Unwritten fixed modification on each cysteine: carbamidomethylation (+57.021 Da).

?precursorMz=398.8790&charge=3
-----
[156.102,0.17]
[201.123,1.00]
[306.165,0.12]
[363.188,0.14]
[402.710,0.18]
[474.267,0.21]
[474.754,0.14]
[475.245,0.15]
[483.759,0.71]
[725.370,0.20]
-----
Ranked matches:
1) DIGAINHGLER | fairly confident
Mods: none
Theoretical neutral mass: 1193.6153 Da
Precursor mass error: -0.1 ppm
Neutral mass: 1193.615 Da
Matched peaks: {"y4": 474.267, "y5²⁺": 306.165, "y6": 725.370, "y6²⁺": 363.188, "y9²⁺": 483.759, "y9-H2O²⁺": 474.754, "y9-NH3²⁺": 475.245, "a2": 201.123}

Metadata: Metaproteomic analysis of biological traces recovered from historical garments to identify proteins from humans, microbes and other organisms. Thirteen textile samples were analysed. Sample conditions: material: biological traces on historical clothing; extract: SDS-PAGE single band, trypsin digest. The peptides come from proteins digested with trypsin. Tandem mass spectra were obtained on Orbitrap Astral.